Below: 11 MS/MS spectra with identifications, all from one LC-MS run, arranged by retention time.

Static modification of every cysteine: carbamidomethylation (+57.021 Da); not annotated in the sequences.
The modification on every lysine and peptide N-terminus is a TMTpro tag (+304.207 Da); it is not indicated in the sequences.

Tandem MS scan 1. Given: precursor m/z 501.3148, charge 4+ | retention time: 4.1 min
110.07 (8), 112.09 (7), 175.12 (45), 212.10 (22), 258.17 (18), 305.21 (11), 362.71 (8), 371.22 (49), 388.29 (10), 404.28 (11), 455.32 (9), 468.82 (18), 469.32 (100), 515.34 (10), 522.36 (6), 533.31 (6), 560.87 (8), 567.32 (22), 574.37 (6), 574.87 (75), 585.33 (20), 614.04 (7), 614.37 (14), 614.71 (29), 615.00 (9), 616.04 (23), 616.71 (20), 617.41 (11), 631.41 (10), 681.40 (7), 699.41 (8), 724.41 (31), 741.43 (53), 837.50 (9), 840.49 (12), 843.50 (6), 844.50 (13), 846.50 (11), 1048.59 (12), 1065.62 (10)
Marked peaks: y1 +R = 175.12 | y4 +AIR = 515.34 | y4++ = 258.17 | y6 +PE = 741.43 | y6++ = 371.22 | y9 +PNI = 1065.62 | y9++ = 533.31 | b1 +V = 404.28 | b3++ +TK = 469.32 | b5++ +PN = 574.87 | b6++ +I = 631.41 | y6-NH3 = 724.41 | y6-NH3++ = 362.71 | y7-NH3 = 837.50 | y9-NH3 = 1048.59 | int PN = 212.10 | int PEAIR = 567.32 | R-NH3 immonium = 112.09 | tag ion = 305.21
Ranking:
1) VTKPNIPEAIRR, very strong, 99%
Stretches of unproven order: T2-K3, P4-N5, P7-E8, A9-R11

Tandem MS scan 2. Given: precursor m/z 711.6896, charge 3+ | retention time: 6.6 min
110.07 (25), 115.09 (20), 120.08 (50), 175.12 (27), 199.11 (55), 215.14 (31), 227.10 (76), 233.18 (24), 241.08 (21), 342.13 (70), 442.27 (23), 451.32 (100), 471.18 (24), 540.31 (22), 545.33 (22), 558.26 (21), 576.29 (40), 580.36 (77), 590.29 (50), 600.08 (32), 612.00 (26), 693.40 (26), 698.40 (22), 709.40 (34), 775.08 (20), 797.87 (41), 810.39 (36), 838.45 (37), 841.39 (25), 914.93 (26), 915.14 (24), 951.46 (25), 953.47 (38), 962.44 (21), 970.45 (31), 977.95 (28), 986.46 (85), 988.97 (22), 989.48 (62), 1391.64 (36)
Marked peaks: y1 +R = 175.12 | y8 = 810.39 | y11++ +GQR = 576.29 | y15++ = 797.87 | y16++ +S = 841.39 | b15++ = 951.46 | y14-NH3 = 1391.64 | F immonium = 120.08
Ranking:
1) FSWGAEGQRPGFGYGGR, strong, 90%
Stretches of unproven order: W3-E6, G7-R9, P10-G15

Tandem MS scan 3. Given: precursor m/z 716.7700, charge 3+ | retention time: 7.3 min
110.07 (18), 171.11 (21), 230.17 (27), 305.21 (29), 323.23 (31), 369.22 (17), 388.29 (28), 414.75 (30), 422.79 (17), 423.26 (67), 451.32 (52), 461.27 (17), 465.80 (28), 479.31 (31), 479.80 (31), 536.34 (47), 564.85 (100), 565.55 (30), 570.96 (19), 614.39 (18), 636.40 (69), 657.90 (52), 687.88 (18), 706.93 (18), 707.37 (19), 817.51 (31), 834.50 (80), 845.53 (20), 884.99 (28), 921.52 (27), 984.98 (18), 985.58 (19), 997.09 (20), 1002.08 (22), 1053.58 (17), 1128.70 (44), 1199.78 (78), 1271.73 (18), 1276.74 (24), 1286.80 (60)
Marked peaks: y1 +K = 451.32 | y3 +AN = 636.40 | y4++ +T = 369.22 | y5 +P = 834.50 | y6 +S = 921.52 | y6++ = 461.27 | b5 = 845.53 | b5++ = 423.26 | b6++ +I = 479.80 | b7++ +L = 536.34 | b8 +G = 1128.70 | b8++ = 564.85 | b9++ +V = 614.39 | b10++ +S = 657.90 | b5-NH3++ = 414.75 | a5 = 817.51 | int LG = 171.11 | tag ion = 305.21
Ranking:
1) REAALILGVSPTANK, very strong, 99%
Stretches of unproven order: R1-L5, A13-N14

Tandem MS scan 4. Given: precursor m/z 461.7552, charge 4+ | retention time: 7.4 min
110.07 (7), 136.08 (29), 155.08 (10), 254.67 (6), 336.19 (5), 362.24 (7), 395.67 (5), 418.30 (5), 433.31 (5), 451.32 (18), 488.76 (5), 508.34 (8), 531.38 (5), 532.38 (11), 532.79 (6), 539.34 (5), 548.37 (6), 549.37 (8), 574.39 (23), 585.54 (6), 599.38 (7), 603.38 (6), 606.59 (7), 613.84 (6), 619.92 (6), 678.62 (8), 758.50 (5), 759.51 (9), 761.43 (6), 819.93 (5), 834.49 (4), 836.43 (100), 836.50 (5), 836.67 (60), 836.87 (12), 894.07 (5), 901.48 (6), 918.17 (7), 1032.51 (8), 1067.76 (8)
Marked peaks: y1 +K = 451.32 | y2 +G = 508.34 | y2++ = 254.67 | y7++ = 488.76 | b1 +G = 362.24 | b3 +VL = 574.39 | a2 = 433.31 | Y immonium = 136.08
Ranking:
1) GVLMYGPPGCGK, strong, 90%
Stretches of unproven order: V2-L3, M4-Y5, G6-C10

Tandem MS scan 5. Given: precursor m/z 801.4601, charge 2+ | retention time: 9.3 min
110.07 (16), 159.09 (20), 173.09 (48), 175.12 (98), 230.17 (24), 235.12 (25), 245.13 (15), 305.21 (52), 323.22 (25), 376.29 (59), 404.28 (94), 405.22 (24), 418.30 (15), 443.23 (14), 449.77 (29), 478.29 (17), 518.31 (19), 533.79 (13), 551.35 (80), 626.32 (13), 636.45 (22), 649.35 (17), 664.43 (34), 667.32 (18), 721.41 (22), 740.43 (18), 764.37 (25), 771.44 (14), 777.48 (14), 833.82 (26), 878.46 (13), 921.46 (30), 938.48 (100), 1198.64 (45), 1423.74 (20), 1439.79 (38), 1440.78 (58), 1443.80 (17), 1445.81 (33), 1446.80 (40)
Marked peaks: y1 +R = 175.12 | y8 = 938.48 | y10 +FI = 1198.64 | b1 +V = 404.28 | b2 +F = 551.35 | b3 +I = 664.43 | b5++ +PH = 449.77 | b6++ +G = 478.29 | y8-NH3 = 921.46 | a1 = 376.29 | a3 = 636.45 | int PH = 235.12 | int IM = 245.13 | int IPHG = 405.22 | int PHGLI = 518.31 | int PHGLIM = 649.35 | H immonium = 110.07 | tag ion = 305.21
Ranking:
1) VFIPHGLIMDR, very strong, 99%
Stretches of unproven order: P4-H5, L7-D10

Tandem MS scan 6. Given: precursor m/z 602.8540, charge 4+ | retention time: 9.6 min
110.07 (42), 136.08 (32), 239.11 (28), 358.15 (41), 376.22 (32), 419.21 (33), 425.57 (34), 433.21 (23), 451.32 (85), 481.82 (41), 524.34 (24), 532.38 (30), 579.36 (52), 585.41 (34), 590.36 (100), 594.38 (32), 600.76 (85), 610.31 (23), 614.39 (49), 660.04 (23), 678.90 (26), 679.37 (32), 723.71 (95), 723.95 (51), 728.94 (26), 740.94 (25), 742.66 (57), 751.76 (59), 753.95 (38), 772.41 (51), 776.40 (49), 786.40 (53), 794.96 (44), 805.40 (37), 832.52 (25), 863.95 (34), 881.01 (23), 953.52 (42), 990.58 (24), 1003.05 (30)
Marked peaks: y1 +K = 451.32 | y2 +Y = 614.39 | y3++ +H = 376.22 | y5 +TT = 953.52 | b5++ = 590.36 | b4-NH3++ = 524.34 | H immonium = 110.07 | Y immonium = 136.08
Ranking:
1) KDLVDYITTHYK, strong, 90%
Stretches of unproven order: K1-D5, Y6-I7

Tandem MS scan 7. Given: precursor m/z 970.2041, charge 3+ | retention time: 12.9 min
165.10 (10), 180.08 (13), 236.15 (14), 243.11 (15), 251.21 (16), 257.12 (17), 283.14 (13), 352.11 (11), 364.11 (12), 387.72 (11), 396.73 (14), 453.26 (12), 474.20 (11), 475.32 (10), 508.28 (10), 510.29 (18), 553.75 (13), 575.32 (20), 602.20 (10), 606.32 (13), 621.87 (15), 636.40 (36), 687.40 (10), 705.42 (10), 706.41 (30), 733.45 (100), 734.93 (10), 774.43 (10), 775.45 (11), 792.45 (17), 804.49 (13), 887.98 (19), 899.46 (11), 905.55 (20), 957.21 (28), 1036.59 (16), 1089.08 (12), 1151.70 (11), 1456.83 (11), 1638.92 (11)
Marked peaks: y3 +GQK = 636.40 | y4 +P = 733.45 | y5 +A = 804.49 | b2 +AV = 475.32 | b4 +TE = 705.42 | b5 +S = 792.45 | b4-H2O = 687.40 | b5-H2O = 774.43 | b11-H2O = 1456.83
Ranking:
1) AVTESINQLITLCTQQAPGQK, strong, 90%
Stretches of unproven order: A1-V2, T3-E4, I6-Q16, G19-K21

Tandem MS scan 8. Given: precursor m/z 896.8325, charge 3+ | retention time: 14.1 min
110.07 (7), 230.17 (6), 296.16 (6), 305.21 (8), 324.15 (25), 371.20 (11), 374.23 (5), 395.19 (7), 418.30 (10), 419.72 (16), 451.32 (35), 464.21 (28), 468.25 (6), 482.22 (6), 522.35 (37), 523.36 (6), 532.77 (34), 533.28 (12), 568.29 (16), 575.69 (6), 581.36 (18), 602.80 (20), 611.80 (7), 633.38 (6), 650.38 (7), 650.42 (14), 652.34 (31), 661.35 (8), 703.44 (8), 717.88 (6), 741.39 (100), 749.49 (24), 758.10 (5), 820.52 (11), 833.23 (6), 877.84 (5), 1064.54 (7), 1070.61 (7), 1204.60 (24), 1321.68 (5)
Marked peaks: y1 +K = 451.32 | y2 +A = 522.35 | y3 +Q = 650.42 | y4 +V = 749.49 | y5 +A = 820.52 | y7 +SY = 1070.61 | b1 +I = 418.30 | b2 +Y = 581.36 | b3 +C = 741.39 | b6 +PPE = 1064.54 | b9 +ASV = 1321.68 | y3-NH3 = 633.38 | b8-H2O = 1204.60 | int PPE = 324.15 | int PPEA = 395.19 | int PPEAS = 482.22 | tag ion = 305.21
Ranking:
1) IYCPPEASVLLASYAVQAK, very strong, 99%
Stretches of unproven order: P4-E6, A7-V9, L10-A12, S13-Y14

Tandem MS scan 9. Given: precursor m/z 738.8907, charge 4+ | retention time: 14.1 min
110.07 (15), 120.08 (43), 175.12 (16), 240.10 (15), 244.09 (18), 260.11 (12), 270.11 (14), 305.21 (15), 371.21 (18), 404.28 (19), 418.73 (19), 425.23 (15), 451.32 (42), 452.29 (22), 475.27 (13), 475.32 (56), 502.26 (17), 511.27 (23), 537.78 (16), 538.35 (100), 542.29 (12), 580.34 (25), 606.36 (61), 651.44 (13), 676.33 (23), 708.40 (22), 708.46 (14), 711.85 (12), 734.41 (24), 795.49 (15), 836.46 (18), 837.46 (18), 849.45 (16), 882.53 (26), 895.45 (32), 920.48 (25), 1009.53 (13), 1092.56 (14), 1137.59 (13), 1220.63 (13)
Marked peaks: y1 +K = 451.32 | y2 +S = 538.35 | y3 +L = 651.44 | y4 +G = 708.46 | y5 +S = 795.49 | y6 +S = 882.53 | b1 +V = 404.28 | b2 +A = 475.32 | b3 +M = 606.36 | b4 +Q = 734.41 | b5 +D = 849.45 | b6 +A = 920.48 | b8 +TA = 1092.56 | b9 +Q = 1220.63 | int QD = 244.09 | int MQ = 260.11 | F immonium = 120.08 | tag ion = 305.21
Ranking:
1) VAMQDATAQMAM[+15.9949]LQFISSGLSK, strong, 95%
Stretches of unproven order: T7-A8, M10-I16

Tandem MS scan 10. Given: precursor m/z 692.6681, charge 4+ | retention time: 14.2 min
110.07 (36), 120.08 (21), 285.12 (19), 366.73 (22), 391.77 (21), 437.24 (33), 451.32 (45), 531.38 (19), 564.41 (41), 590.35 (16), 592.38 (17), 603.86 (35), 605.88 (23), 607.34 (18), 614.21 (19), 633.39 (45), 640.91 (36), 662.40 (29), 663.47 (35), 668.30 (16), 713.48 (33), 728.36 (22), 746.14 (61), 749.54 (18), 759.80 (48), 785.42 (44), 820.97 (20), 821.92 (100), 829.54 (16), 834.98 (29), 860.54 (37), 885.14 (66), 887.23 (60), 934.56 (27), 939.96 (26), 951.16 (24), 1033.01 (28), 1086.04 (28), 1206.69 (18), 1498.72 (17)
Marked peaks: y1 +K = 451.32 | y2 +I = 564.41 | y3 +V = 663.47 | y9++ = 592.38 | y10++ +P = 640.91 | b2 +LL = 531.38 | b5 +LSE = 860.54 | b4-H2O = 713.48 | H immonium = 110.07
Ranking:
1) LLLSEEASLNIPAVAAAHVIK, strong, 90%
Stretches of unproven order: L1-L2, L3-E5, E6-I11, A13-H18

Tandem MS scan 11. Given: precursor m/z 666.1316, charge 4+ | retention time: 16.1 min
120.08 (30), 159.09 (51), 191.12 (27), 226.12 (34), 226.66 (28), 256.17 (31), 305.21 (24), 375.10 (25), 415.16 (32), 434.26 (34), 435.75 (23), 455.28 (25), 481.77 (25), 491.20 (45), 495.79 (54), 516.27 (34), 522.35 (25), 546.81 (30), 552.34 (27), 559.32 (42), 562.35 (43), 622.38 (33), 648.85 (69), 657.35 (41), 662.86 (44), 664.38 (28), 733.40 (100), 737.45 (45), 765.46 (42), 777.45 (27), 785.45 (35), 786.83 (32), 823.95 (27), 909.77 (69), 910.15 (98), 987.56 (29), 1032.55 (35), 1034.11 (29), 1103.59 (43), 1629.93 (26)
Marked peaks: y3 +WQK = 765.46 | y5++ +PQ = 495.79 | y6++ +I = 552.34 | b1 +E = 434.26 | b4 +IAD = 733.40 | b7 +LGE = 1032.55 | b8 +A = 1103.59 | y2-NH3 = 562.35 | int ALA = 256.17 | W immonium = 159.09 | tag ion = 305.21
Ranking:
1) EIADLGEALATAVIPQWQK, strong, 90%
Stretches of unproven order: I2-D4, L5-E7, L9-V13, P15-Q16, W17-K19

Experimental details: Taxonomy: Homo sapiens. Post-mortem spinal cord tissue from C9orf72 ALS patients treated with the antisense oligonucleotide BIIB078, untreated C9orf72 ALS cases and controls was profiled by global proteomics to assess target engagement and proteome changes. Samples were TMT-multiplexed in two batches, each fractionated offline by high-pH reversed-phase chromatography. Experimental condition: run type: fraction series; material: spinal cord tissue; extract: high-pH reversed-phase peptide fraction; fraction: 25. Proteins were subjected to digestion with trypsin. Tandem mass spectra were obtained on Orbitrap Astral by means of HCD fragmentation.